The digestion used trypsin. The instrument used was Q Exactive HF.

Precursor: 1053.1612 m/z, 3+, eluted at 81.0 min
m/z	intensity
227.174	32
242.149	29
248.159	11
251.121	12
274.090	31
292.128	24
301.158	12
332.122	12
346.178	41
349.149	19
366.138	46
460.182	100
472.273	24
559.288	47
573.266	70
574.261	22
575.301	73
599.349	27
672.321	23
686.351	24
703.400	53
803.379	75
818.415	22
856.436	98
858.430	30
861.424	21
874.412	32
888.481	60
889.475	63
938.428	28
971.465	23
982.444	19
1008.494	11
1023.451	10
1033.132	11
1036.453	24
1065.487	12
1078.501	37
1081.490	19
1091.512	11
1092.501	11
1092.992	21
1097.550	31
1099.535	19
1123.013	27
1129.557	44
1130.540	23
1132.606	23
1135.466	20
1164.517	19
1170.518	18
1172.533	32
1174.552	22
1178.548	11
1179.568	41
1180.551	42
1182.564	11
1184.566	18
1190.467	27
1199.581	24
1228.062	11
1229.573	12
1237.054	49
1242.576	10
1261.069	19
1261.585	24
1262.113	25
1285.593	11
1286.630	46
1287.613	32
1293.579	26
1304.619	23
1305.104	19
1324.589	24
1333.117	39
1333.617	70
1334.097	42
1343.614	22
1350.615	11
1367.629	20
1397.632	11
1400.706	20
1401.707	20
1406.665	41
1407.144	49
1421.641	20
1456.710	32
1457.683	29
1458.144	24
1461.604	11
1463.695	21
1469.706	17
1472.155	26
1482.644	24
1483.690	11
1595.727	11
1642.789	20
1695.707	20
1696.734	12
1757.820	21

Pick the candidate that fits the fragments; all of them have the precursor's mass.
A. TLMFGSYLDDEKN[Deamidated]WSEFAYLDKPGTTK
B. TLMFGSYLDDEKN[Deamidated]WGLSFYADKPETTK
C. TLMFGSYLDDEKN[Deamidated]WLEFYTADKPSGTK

B, peptide TLMFGSYLDDEKN[Deamidated]WGLSFYADKPETTK.

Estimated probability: 0.98
Peak identities: 248.159 y2 +TK | 575.301 y5 +PET | 703.400 y6 +K | 818.415 y7 +D | 889.475 y8 +A | 1199.581 y10 +FY | 1286.630 y11 +S | 1456.710 y13 +GL | 1642.789 y14 +W | 1757.820 y15 +N[Deamidated] | 1065.487 y18++ +DEK | 1123.013 y19++ +D | 1179.568 y20++ +L | 1261.069 y21++ +Y | 1304.619 y22++ +S | 1333.117 y23++ +G | 1406.665 y24++ +F | 1472.155 y25++ +M | 346.178 b3 +TLM | 1170.518 b20++ | 1228.062 b21++ +D | 1182.564 y10-NH3 | 1324.589 y23-NH3++ | 1397.632 y24-H2O++ | 292.128 internal FGS | 1333.617 y23++ isotope